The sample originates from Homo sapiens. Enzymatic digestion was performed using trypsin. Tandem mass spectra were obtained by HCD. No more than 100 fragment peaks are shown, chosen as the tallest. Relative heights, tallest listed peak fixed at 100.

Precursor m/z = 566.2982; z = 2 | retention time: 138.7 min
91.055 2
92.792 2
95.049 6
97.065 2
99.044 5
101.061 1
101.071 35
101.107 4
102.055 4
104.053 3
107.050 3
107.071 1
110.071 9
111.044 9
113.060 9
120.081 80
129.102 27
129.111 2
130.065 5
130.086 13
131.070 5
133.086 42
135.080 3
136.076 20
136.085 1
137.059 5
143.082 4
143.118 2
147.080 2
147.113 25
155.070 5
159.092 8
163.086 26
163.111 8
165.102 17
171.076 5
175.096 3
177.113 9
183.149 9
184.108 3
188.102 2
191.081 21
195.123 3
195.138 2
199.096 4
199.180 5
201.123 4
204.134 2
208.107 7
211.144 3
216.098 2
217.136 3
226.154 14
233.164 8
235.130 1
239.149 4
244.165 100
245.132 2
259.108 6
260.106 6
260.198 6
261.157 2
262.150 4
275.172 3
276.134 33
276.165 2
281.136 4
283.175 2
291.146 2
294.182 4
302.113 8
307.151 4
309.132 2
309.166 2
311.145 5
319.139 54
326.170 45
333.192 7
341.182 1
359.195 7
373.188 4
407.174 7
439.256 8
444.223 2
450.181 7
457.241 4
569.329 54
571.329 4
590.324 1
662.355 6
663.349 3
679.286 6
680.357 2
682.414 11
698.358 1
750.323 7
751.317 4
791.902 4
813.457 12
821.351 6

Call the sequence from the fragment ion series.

The precursor at m/z 566.2982 with charge 2+ has a neutral mass of 1130.582 Da.

From the C-terminus, the y series, with water plus one proton (19.018) as its origin:
y1 147.113: +128.095 = K
y2 244.165: +97.052 = P
y3 359.195: +115.030 = D
y5 569.329: +210.134 = possibly L/I + P
y6 682.414: +113.085 = L/I
y7 813.457: +131.043 = M
From the last y ion to the intact peptide (MH+): 318.13 = a gap (residues unknown)

b-ion ladder, read starting at the N-terminus, from a single proton (1.007):
b1 191.081: +190.074 = F with the terminal +43.01
b2 319.139: +128.058 = Q
b3 450.181: +131.042 = M

What the steps support is (carb)-FQML{210.134}DPK; they leave the rest open. Each L may be isoleucine.

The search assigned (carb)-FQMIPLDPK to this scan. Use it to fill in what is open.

PL accounts for the 210.134 gap (calc. 210.137).
The whole peptide comes to 1130.579 Da, against 1130.582 measured.

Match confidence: firm, 99%
Fragment matches:
* 101.071 = immonium Q
* 101.107 = immonium K
* 104.053 = immonium M
* 120.081 = immonium F
* 129.102 = y1-H2O
* 130.086 = y1-NH3
* 147.113 = y1
* 163.086 = a1
* 183.149 = int. IP-CO
* 191.081 = b1
* 211.144 = int. IP
* 217.136 = int. MI-CO
* 226.154 = y2-H2O
* 244.165 = y2
* 245.132 = int. MI
* 260.106 = int. QM
* 276.165 = y5-H2O++
* 291.146 = a2
* 302.113 = b2-NH3
* 319.139 = b2
* 326.170 = int. PLD
* 341.182 = y3-H2O
* 359.195 = y3
* 373.188 = int. QMI
* 439.256 = int. IPLD
* 450.181 = b3
* 569.329 = y5
* 682.414 = y6
* 813.457 = y7